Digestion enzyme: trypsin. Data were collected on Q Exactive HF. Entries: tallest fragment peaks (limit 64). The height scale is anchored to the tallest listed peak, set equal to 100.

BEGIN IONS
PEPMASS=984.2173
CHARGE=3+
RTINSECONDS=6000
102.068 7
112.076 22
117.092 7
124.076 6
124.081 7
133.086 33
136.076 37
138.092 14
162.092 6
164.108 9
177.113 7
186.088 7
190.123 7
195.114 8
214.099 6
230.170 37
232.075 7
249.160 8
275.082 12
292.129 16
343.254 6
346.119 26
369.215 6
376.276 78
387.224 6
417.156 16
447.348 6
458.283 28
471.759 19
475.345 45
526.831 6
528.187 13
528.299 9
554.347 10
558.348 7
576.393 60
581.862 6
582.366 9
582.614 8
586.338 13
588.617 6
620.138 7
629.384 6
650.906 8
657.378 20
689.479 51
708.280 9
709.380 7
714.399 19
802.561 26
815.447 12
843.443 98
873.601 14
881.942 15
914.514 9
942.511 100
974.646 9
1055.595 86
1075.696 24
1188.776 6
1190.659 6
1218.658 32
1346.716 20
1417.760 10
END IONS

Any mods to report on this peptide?
Yes, it is modified: a TMT 6/10/11-plex tag on the N-terminus, carbamidomethylation on C12 and a TMT 6/10/11-plex tag on K23.

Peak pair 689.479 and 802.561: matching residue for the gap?
The observed gap, 113.082, agrees with the residue mass of leucine or isoleucine (L/I), 113.084.

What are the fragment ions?
942.51 b7; 843.44 b6; 1055.60 b8; 376.28 y1; 576.39 y3; 689.48 y4; 475.35 y2; 136.08 Imm-Y; 230.17 whole tag; 1218.66 b9; 458.28 b2; 802.56 y5; 346.12 int(AC[+57.0215]N); 1075.70 y8; 657.38 b4; 1346.72 b10; 714.40 b5; 292.13 int(YQ); 417.16 int(AC[+57.0215]NA); 873.60 y6; 586.34 b3; 815.45 a6; 275.08 int(C[+57.0215]N); 1417.76 b11; 914.51 a7; 974.65 y7; 186.09 int(NA); 558.35 a3; 232.08 int(AC[+57.0215]); 387.22 int(AITT); 629.38 a4; 343.25 b1; 1190.66 a9; 1188.78 y9

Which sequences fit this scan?
1. [+229.1629]-LDQAGEVLYQAC[+57.0215]NAITTAILTVK[+229.1629], probability 0.99

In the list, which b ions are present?
b1, b2, b3, b4, b5, b6, b7, b8, b9, b10 and b11.

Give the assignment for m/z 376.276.
The annotation at m/z 376.276 is y1, which stands for the last residue (K), charge 1+.

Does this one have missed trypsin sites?
None.